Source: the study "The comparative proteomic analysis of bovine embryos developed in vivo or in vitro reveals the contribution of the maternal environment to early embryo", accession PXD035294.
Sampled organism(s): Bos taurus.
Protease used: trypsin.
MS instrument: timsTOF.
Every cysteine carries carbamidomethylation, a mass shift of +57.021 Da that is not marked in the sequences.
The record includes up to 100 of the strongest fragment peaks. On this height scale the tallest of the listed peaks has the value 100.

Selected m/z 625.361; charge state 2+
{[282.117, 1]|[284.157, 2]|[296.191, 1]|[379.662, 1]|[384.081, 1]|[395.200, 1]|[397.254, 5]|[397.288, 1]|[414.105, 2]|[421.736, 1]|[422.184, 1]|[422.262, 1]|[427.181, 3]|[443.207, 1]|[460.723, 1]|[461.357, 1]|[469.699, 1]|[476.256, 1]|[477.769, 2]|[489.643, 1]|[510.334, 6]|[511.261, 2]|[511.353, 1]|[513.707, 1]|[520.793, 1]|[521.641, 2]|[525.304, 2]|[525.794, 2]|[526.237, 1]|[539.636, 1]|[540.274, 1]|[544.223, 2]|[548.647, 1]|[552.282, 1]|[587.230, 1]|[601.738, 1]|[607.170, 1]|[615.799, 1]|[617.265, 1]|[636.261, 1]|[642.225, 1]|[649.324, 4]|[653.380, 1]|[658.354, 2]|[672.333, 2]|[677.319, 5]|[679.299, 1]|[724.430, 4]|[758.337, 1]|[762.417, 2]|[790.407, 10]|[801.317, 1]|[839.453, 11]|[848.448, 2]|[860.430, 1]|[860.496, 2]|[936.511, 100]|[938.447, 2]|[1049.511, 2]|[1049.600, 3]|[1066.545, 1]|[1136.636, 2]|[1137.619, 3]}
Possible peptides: {"ISIPDVDLHLK": "confident"}
Elemental formula: C57H96N14O17
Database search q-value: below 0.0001
From protein: AHNAK nucleoprotein (AHNAK, A0A3Q1NE82)
Protein positions: 820-830
Organism: Bos taurus
Neutral mass: 1248.707 Da
Identified fragments: 296.191: b3-H2O | 397.254: y3 | 427.181: internal-PDVD | 510.334: y4 | 525.304: y9++ | 677.319: internal-PDVDLH | 724.430: y6 | 839.453: y7 | 936.511: y8 | 1049.600: y9 | 1136.636: y10